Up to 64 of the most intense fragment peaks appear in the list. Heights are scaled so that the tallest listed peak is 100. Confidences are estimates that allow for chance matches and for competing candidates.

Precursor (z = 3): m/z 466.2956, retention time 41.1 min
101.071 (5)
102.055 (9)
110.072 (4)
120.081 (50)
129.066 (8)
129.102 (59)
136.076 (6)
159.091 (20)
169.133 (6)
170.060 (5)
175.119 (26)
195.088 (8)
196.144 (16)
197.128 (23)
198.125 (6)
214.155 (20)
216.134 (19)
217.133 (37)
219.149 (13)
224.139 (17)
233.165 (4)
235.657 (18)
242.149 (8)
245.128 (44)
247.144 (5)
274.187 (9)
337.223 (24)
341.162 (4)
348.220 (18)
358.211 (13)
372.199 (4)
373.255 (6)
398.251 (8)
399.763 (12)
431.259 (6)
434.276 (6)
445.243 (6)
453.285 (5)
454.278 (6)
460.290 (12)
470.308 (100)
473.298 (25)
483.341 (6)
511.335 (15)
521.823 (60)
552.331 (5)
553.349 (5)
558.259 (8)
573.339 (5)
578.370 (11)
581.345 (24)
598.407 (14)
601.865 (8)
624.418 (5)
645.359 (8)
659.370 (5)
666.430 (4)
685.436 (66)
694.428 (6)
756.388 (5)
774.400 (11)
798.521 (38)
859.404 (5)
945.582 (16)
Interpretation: QIIPFISKPVVR [99%]
Mods: none | Molecular formula: C67H113N17O15 | Mass error: +3.4 ppm | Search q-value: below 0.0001
Peak identities: 101.07 = a(1); 120.08 = immonium F; 169.13 = int(PV-CO); 175.12 = y(1); 197.13 = int(PV); 198.13 = int(SK-H2O); 214.16 = a(2); 216.13 = int(SK); 217.13 = int(PF-CO); 224.14 = b(2)-H2O; 235.66 = y(4)(2+); 242.15 = b(2); 245.13 = int(PF); 274.19 = y(2); 337.22 = b(3)-H2O; 348.22 = y(9)(3+); 358.21 = int(IPF); 373.26 = y(3); 399.76 = y(7)(2+); 434.28 = b(4)-H2O; 445.24 = int(PFIS); 453.29 = y(4)-NH3; 460.29 = precursor-H2O(3+); 470.31 = y(4); 473.30 = y(8)(2+); 521.82 = y(9)(2+); 573.34 = int(PFISK); 578.37 = y(10)(2+); 581.35 = b(5)-H2O; 598.41 = y(5); 685.44 = y(6); 694.43 = b(6)-H2O; 798.52 = y(7); 945.58 = y(8)

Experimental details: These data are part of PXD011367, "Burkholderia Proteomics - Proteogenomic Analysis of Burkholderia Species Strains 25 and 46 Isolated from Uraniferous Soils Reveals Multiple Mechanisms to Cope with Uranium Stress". The specimen is from Burkholderia sp. H5.7(2011). Experimental condition: strain: SRS-46; genome: SAMN08567954; material: cells; treatment: uranyl nitrate; dose: 1000 µM uranium; time: 1 day; medium: 4 M medium with 0.04% yeast extract. Protease used: trypsin. Run on Q Exactive.